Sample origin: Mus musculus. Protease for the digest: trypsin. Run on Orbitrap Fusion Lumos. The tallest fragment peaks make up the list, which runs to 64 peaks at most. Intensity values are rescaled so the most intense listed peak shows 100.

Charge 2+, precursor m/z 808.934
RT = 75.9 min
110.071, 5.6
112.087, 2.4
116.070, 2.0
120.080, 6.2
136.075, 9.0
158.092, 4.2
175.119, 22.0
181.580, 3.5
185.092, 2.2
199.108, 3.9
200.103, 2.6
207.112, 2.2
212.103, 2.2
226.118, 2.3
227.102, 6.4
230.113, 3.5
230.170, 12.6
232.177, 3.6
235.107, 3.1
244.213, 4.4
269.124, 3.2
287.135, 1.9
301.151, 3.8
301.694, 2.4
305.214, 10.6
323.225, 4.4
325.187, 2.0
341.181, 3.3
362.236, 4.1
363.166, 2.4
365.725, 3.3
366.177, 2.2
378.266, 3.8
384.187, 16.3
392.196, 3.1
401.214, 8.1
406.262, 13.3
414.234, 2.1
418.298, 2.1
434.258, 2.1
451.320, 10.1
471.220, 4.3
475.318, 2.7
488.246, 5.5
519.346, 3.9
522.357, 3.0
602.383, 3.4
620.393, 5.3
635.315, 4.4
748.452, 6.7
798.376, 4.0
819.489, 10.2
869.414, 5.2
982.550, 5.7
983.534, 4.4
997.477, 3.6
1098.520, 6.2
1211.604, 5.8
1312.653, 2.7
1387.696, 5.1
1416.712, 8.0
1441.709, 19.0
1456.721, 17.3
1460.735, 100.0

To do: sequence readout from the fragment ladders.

Precursor m/z = 808.934, charge = 2+, neutral mass = 1615.853 Da.

y-ion series, C-terminus onward, starting at 19.018 (water plus a proton):
y1 175.119: +156.101 = R
y3 401.214: +226.095 = maybe E + P; order not shown
y4 488.246: +87.032 = S
y5 635.315: +147.069 = F
y6 798.376: +163.061 = Y
y7 869.414: +71.038 = A
y8 997.477: +128.063 = Q
y9 1098.520: +101.043 = T
y10 1211.604: +113.084 = L/I
Last y -> MH+ (whole peptide): 405.26 = T with the terminal +304.21

b series from the N-terminal end, starting value H+ (1.007):
b1 406.262: +405.255 = T with the terminal +304.21
b2 519.346: +113.084 = L/I
b3 620.393: +101.047 = T
b4 748.452: +128.059 = Q
b5 819.489: +71.037 = A
b6 982.550: +163.061 = Y

So far the sequence reads [+304.2071]-TLTQAYFS(226.095 Da)R, with masses in place of the unread parts. L stands for leucine or isoleucine, which have the same mass.

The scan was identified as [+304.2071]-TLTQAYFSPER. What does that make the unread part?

226.095 = PE (calculated 226.095)
The whole peptide comes to 1615.853 Da, against 1615.853 measured.

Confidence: 99%
Interpreted peaks:
y1	175.119
y3	401.214
y4	488.246
y5	635.315
y6	798.376
y7	869.414
y8	997.477
y9	1098.520
y10	1211.604
b1	406.262
b2	519.346
b3	620.393
b4	748.452
b5	819.489
b6	982.550
y1-NH3	158.092
y2-NH3	287.135
y3-NH3	384.187
y4-NH3	471.220
b3-H2O	602.383
a1	378.266
internal-TQA	301.151
internal-QAY	363.166
internal-LTQA	414.234
imm. R-NH3	112.087
imm. F	120.080
imm. Y	136.075
cleaved tag	305.214